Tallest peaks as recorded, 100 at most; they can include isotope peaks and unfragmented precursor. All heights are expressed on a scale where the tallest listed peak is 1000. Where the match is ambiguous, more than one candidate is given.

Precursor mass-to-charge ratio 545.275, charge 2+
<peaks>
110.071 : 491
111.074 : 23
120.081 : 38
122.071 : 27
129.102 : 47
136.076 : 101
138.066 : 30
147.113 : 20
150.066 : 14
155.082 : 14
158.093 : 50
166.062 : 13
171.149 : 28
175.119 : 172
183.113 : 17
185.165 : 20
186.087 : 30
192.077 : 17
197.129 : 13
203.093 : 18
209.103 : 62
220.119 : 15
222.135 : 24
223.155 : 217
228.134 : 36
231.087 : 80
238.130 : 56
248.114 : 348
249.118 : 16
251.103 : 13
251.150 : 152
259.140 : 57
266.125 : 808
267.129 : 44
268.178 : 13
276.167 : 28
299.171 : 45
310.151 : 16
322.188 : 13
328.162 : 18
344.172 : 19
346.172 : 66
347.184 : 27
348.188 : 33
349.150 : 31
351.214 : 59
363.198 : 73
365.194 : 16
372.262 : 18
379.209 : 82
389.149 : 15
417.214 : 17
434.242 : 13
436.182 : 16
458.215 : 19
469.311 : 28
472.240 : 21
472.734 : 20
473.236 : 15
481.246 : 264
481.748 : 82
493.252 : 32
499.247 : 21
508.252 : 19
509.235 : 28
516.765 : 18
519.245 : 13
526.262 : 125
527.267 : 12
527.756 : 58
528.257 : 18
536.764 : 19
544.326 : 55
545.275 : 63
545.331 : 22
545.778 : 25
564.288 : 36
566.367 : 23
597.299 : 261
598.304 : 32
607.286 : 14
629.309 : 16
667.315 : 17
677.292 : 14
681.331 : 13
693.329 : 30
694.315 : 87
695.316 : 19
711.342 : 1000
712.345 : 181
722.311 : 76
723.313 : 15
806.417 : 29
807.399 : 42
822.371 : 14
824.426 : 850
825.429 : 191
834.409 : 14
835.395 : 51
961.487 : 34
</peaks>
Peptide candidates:
1) GAHLNAYSTR (99%)
Elemental formula: C46H72N16O15
Monoisotopic mass: 1088.5363 Da
Matched intensity: 86%
Bonds covered: 9 of 9
From protein: Cytochrome b-c1 complex subunit 1, mitochondrial (UQCRC1, P31930)
Protein's organism: Homo sapiens
Precursor neutral mass: 1088.535 Da
Residues whose order the peaks leave open: none
Matched peaks:
110.07,Imm-H
111.07,Imm-H M+1
136.08,Imm-Y
158.09,y1-NH3
175.12,y1
186.09,int NA
209.10,int AH
223.16,int HL-CO
228.13,int LN
238.13,a3
248.11,b3-H2O
249.12,b3-H2O M+1
251.10,int YS
251.15,int HL
259.14,y2-NH3
266.13,b3
267.13,b3 M+1
276.17,y2
299.17,int LNA
322.19,int AHL
346.17,y3-NH3
349.15,int NAY
351.21,a4
363.20,y3
365.19,int HLN
379.21,b4
436.18,int NAYS
458.22,b9++
472.24,y8-H2O++
472.73,y8-NH3++
473.24,y8-NH3++ M+1
481.25,y8++
481.75,y8++ M+1
493.25,b5
508.25,y4-H2O
509.24,y4-NH3
516.77,y9++
526.26,y4
527.27,y4 M+1
536.76,parent-NH3++
545.28,parent++
545.78,parent++ M+1
564.29,b6
597.30,y5
598.30,y5 M+1
693.33,y6-H2O
694.32,y6-NH3
695.32,y6-NH3 M+1
711.34,y6
712.35,y6 M+1
806.42,y7-H2O
807.40,y7-NH3
824.43,y7
825.43,y7 M+1
961.49,y8

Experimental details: The sample comes from Homo sapiens. Conditions of this sample: clinical group: histologically normal; time: adult; material: prostate; extract: basic reversed-phase peptide fractionation; method: basic reversed-phase fractionation, LTQ Orbitrap Elite; fraction: 06. Fragmentation type: HCD.